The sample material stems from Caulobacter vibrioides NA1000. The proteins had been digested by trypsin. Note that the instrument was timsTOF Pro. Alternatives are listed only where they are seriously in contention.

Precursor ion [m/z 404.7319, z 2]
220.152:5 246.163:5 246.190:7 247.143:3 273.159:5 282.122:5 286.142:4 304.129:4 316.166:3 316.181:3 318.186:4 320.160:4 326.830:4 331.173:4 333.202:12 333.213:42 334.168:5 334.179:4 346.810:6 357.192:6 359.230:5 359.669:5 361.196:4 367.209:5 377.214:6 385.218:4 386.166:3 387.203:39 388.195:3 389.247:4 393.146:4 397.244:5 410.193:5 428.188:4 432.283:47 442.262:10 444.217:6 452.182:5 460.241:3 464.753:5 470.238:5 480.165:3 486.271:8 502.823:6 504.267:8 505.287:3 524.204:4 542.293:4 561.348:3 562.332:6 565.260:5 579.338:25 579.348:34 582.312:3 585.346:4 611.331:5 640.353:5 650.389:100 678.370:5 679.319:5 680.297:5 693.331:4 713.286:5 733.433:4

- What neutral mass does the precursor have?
  Computed: 807.449 Da. Method: (m/z − 1.00728) × 2.

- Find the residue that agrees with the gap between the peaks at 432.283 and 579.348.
  A difference of 147.065 is observed; it matches phenylalanine (F), residue mass 147.068.

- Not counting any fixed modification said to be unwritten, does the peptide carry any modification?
  No modifications to list.

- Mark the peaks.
  247.143,int. FV
316.166,int. FVS-H2O
316.181,y3-NH3
320.160,int. TAF
333.213,y3
334.179,int. FVS
367.209,y7-H2O(2+)
432.283,y4
561.348,y5-H2O
562.332,y5-NH3
579.348,y5
650.389,y6
733.433,y7-H2O

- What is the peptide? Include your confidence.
  GTAFVSVK, probability 0.95

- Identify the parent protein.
  Carbamoyl phosphate synthase large chain (carB, Q9A4D6), residues 969 to 976.

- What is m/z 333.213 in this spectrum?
  m/z 333.213 represents y3, namely the last 3 residues (SVK), charge 1+.